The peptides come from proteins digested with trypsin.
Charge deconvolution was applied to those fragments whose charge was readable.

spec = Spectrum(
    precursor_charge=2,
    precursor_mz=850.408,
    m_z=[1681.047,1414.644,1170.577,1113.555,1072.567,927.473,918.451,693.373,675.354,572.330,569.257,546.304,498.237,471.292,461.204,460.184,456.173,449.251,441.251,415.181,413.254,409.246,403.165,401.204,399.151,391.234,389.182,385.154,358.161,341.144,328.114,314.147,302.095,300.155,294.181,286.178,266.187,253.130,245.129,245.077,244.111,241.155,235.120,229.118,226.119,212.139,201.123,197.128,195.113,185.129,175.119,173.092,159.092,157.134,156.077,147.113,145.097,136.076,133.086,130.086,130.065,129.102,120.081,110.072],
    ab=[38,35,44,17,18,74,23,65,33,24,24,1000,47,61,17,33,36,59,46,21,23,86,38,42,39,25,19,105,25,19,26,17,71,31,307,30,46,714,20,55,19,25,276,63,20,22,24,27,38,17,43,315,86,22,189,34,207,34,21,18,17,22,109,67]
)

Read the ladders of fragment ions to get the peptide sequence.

Given a precursor m/z of 850.408 and a charge of 2+, the neutral mass equals 1698.801 Da.

y ladder, starting at 19.018 for water plus a proton, read from the C-terminus:
y1 156.077: +137.059 = H
y2 253.130: +97.053 = P
y4 449.251: +196.121 = a gap, perhaps P + V
y5 546.304: +97.053 = P
y6 693.373: +147.069 = F
y8 927.473: +234.100 = a gap, perhaps A + Y, or F + S, or H + P
y9 1113.555: +186.082 = W
y10 1170.577: +57.022 = G
y12 1414.644: +244.067 = a gap, perhaps D + E
Between the last y ion and the whole peptide (MH+): 285.16 = a gap, perhaps V + W

b fragments, read from the N-terminus, starting with one proton (1.007):
b2 173.092: +172.085 = a gap, perhaps A + T
b3 286.178: +113.086 = L/I
b4 401.204: +115.026 = D

Given the precursor mass, the b ion at 401.204 and the y ion at 1170.577 break bonds that are 129.04 apart: E

Reading, N- to C-terminus: [gap 172.085]LDEGW[gap 234.100]FP[gap 196.121]PH (unresolved stretches are given as masses). Any L could be I.

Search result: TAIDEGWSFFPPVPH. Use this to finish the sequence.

Gap 172.085 -> TA (172.085)
Gap 234.100 -> SF (234.100)
Gap 196.121 -> PV (196.121)
Calculated mass 1698.804 Da; observed 1698.801 Da.

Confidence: confident
Peak identities: y1+ 156.077, y2+ 253.130, y4+ 449.251, y5+ 546.304, y6+ 693.373, y8+ 927.473, y9+ 1113.555, y10+ 1170.577, y12+ 1414.644, b2+ 173.092, b3+ 286.178, b4+ 401.204, y2-H2O+ 235.120, b6-H2O+ 569.257, a2+ 145.097, internal-AI-CO 157.134, internal-AI 185.129, internal-PP 195.113, internal-PV 197.128, internal-ID-CO 201.123, internal-ID 229.118, internal-DE 245.077, internal-FP 245.129, internal-PPV 294.181, internal-AID 300.155, internal-IDE 358.161, internal-PPVP 391.234, internal-IDEG 415.181, internal-FPPV 441.251, internal-EGWS 460.184, imm H 110.072, imm F 120.081, imm W 159.092